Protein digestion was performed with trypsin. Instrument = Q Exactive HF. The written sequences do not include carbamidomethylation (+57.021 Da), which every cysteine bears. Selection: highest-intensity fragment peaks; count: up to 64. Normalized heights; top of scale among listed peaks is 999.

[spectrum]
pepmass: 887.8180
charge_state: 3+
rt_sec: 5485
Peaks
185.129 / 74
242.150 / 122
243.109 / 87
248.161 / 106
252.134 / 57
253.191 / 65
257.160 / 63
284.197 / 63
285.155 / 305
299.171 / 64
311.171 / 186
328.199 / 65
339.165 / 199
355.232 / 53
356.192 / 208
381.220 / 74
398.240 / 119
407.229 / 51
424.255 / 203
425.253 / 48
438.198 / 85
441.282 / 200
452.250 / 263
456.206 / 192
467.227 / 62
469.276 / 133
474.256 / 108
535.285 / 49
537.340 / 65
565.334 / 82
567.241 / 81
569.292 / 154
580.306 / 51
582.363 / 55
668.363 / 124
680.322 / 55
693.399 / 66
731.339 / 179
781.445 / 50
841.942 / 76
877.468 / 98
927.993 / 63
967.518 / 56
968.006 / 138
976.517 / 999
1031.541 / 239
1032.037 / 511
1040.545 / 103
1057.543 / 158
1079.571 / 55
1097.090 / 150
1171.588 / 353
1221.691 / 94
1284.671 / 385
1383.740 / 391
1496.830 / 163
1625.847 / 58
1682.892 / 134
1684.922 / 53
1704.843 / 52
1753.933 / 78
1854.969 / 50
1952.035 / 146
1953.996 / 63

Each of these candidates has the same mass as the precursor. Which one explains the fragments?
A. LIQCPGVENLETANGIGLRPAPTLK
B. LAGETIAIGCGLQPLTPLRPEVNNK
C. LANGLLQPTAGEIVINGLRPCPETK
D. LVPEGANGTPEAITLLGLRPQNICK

Answer: C

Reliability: very strong, 99%
Assignments:
mz,ion
185.129,b2
242.150,internal LQ
243.109,internal ANG
248.161,y2
284.197,internal GLL
285.155,internal NGL
299.171,b3
328.199,a4
339.165,b4-NH3
355.232,internal LLQ
356.192,b4
398.240,internal NGLL
441.282,a5
452.250,b5-NH3
456.206,internal PTAGE
469.276,b5
474.256,y4
565.334,b6-NH3
569.292,internal PTAGEI
582.363,b6
693.399,b7-NH3
731.339,y6
841.942,y15^2+
877.468,y16^2+
927.993,y17^2+
967.518,y18-H2O^2+
968.006,y18-NH3^2+
976.517,y18^2+
1031.541,y19-H2O^2+
1032.037,y19-NH3^2+
1040.545,y19^2+
1057.543,y9
1097.090,y20^2+
1171.588,y10
1284.671,y11
1383.740,y12
1496.830,y13
1625.847,y14
1682.892,y15
1753.933,y16
1854.969,y17
1952.035,y18